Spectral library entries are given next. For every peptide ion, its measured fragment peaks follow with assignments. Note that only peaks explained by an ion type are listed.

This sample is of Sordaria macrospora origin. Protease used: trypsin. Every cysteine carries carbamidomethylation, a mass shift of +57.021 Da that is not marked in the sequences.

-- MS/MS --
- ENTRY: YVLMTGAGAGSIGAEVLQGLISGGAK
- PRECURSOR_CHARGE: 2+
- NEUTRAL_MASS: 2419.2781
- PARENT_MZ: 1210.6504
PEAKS
233.094 <4> "int. MT"
235.144 <18> "a2"
245.130 <3> "b2-H2O"
263.140 <43> "b2"
275.170 <4> "y3"
328.167 <4> "int. LMT-H2O"
332.193 <13> "y4"
346.179 <7> "int. LMT"
376.223 <39> "b3"
419.225 <47> "y5"
507.265 <3> "b4"
532.309 <24> "y6"
590.298 <3> "b5-H2O"
608.308 <3> "b5"
645.394 <7> "y7"
665.331 <3> "b6"
702.417 <49> "y8"
718.357 <9> "b7-H2O"
736.366 <6> "b7"
775.379 <4> "b8-H2O"
793.389 <5> "b8"
813.451 <10> "y9-NH3"
830.474 <25> "y9"
846.406 <10> "b9-H2O"
864.426 <7> "b9"
903.445 <3> "b10-H2O"
921.447 <4> "b10"
943.558 <39> "y10"
990.473 <4> "b11-H2O"
1042.628 <25> "y11"
1171.668 <26> "y12"
1242.705 <20> "y13"
1299.725 <100> "y14"
1412.812 <25> "y15"
1499.844 <19> "y16"
1539.818 <3> "y17-NH3"
1556.866 <57> "y17"
1627.897 <11> "y18"
1667.876 <3> "y19-NH3"
1684.919 <49> "y19"
1813.004 <17> "y21"
1914.018 <22> "y22"
Assignment confidence: 0.99

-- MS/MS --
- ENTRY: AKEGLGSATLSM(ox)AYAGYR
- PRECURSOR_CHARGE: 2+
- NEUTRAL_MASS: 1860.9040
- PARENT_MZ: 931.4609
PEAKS
175.119 <12> "y1"
200.140 <29> "b2"
282.143 <4> "int. EGL-H2O"
300.155 <5> "int. EGL"
311.171 <13> "b3-H2O"
329.182 <24> "b3"
386.204 <9> "b4"
395.204 <18> "y3"
428.251 <10> "int. KEGL"
456.246 <16> "b10-NH3^2+"
466.241 <19> "y4"
471.294 <15> "a5"
499.288 <24> "b5"
556.307 <8> "b6"
625.336 <5> "b7-H2O"
629.305 <14> "y5"
643.338 <10> "b7"
696.367 <7> "b8-H2O"
700.340 <17> "y6"
714.379 <13> "b8"
783.381 <12> "y7-CH4SO"
797.417 <4> "b9-H2O"
815.433 <5> "b9"
847.378 <10> "y7"
863.948 <6> "y17-CH4SO^2+"
870.411 <34> "y8-CH4SO"
895.941 <6> "y17^2+"
899.461 <94> "p-CH4SO^2+"
910.498 <6> "b10-H2O"
922.454 <20> "p-H2O^2+"
928.509 <12> "b10"
934.412 <46> "y8"
983.497 <23> "y9-CH4SO"
1047.494 <28> "y9"
1084.543 <42> "y10-CH4SO"
1148.540 <55> "y10"
1155.578 <33> "y11-CH4SO"
1219.574 <33> "y11"
1242.612 <29> "y12-CH4SO"
1299.630 <100> "y13-CH4SO"
1306.605 <31> "y12"
1345.621 <5> "y13-H2O"
1363.629 <97> "y13"
1412.717 <13> "y14-CH4SO"
1469.738 <47> "y15-CH4SO"
1476.710 <14> "y14"
1533.742 <36> "y15"
1598.780 <31> "y16-CH4SO"
1644.759 <4> "y16-H2O"
1662.784 <28> "y16"
Assignment confidence: 0.99

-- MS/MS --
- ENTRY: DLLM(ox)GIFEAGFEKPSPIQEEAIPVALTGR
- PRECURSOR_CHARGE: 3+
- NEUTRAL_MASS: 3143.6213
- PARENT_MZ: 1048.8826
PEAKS
229.118 <14> "b2"
261.127 <5> "int. LM(ox)"
277.118 <2> "int. FE"
318.147 <12> "int. LM(ox)G"
324.189 <2> "b3-H2O"
333.188 <3> "y3"
342.201 <14> "b3"
405.175 <5> "int. FEAG"
446.268 <3> "y4"
482.262 <4> "b5-CH4SO"
489.239 <9> "b4"
517.309 <7> "y5"
518.264 <3> "a5"
528.247 <3> "b5-H2O"
546.259 <17> "b5"
595.342 <6> "b6-CH4SO"
631.348 <10> "a6"
659.342 <9> "b6"
713.429 <100> "y7"
806.403 <3> "b7"
826.514 <16> "y8"
897.551 <20> "y9"
1026.595 <12> "y10"
1155.634 <21> "y11"
1235.132 <3> "y23-NH3^2+"
1243.657 <13> "y23^2+"
1266.658 <4> "y12-NH3"
1283.692 <17> "y12"
1493.827 <20> "y14"
1677.915 <86> "y16"
1806.012 <16> "y17"
2139.147 <27> "y20"
2321.216 <5> "y22-H2O"
Assignment confidence: 0.99

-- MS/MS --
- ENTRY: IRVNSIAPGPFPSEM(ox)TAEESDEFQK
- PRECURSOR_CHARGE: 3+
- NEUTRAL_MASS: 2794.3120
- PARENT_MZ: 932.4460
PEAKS
249.123 <5> "int. EF-CO"
252.134 <3> "int. PGP"
257.160 <2> "y2-H2O"
258.145 <4> "y2-NH3"
275.172 <3> "y2"
277.116 <3> "int. EF"
296.124 <3> "int. PSE-H2O"
314.135 <3> "int. PSE"
399.202 <6> "int. PGPF"
422.240 <7> "y3"
461.170 <5> "int. PSEM(ox)"
551.282 <7> "y4"
570.336 <3> "b5"
655.425 <8> "a6"
666.307 <3> "y5"
683.420 <20> "b6"
726.463 <19> "a7"
753.342 <9> "y6"
754.457 <100> "b7"
864.372 <2> "y7-H2O"
882.388 <12> "y7"
908.532 <30> "b9"
993.408 <4> "y8-H2O"
1005.584 <2> "b10"
1011.423 <19> "y8"
1082.465 <18> "y9"
1124.657 <39> "a11"
1152.653 <71> "b11"
1165.498 <2> "y10-H2O"
1183.511 <16> "y10"
1266.549 <7> "y11-CH4SO"
1330.549 <8> "y11"
1546.611 <7> "y13"
1579.683 <19> "y14-CH4SO"
1625.663 <13> "y14-H2O"
1643.676 <53> "y14"
1887.783 <5> "y16"
1977.870 <14> "y18-CH4SO"
2023.859 <4> "y18-H2O"
2041.866 <36> "y18"
Assignment confidence: 0.99

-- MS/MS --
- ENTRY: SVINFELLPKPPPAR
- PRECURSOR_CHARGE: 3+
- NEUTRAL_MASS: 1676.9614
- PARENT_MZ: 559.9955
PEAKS
120.081 <4> "imm(F)"
159.113 <74> "a2"
175.119 <4> "y1"
187.108 <24> "b2"
226.155 <12> "int. PK"
228.134 <10> "int. IN"
234.124 <4> "int. NF-CO"
243.134 <2> "int. EL"
262.118 <8> "int. NF"
269.161 <2> "y5^2+"
277.118 <7> "int. FE"
300.191 <1> "b3"
339.240 <1> "int. LPK"
343.208 <2> "y3"
375.203 <2> "int. INF"
381.735 <2> "y7^2+"
390.202 <9> "int. FEL"
391.160 <14> "int. NFE"
440.262 <5> "y4"
494.818 <2> "y9^2+"
504.245 <18> "int. INFE"
520.287 <3> "y5-NH3"
537.314 <40> "y5"
665.409 <3> "y6"
681.382 <1> "y12-NH3^2+"
737.931 <1> "y13-NH3^2+"
745.431 <2> "y7-NH3"
762.462 <100> "y7"
875.549 <15> "y8"
988.626 <10> "y9"
1117.675 <7> "y10"
1264.740 <12> "y11"
1378.783 <16> "y12"
1491.864 <14> "y13"
Assignment confidence: 0.99

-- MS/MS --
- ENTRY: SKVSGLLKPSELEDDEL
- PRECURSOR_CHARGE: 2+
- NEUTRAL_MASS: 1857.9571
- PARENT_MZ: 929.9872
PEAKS
132.102 <14> "y1"
216.134 <100> "b2"
231.061 <11> "int. DD"
243.134 <46> "y2-H2O"
245.077 <20> "int. ED"
258.145 <19> "int. SGL"
297.192 <30> "b3-H2O"
315.202 <56> "b3"
360.103 <22> "int. EDD"
427.217 <11> "int. PSEL"
459.256 <10> "b5"
572.336 <44> "b6"
667.409 <11> "b7-H2O"
685.424 <81> "b7"
799.911 <26> "b15^2+"
813.519 <87> "b8"
864.431 <23> "b16^2+"
1046.452 <100> "y9"
1126.632 <32> "b11"
1156.522 <11> "y10-H2O"
1174.554 <54> "y10"
1239.719 <38> "b12"
1287.639 <16> "y11"
1368.758 <31> "b13"
1383.700 <14> "y12-NH3"
1400.711 <11> "y12"
1457.724 <33> "y13"
1483.793 <10> "b14"
1544.761 <56> "y14"
1643.819 <41> "y15"
1858.947 <72> "p"
Assignment confidence: 0.99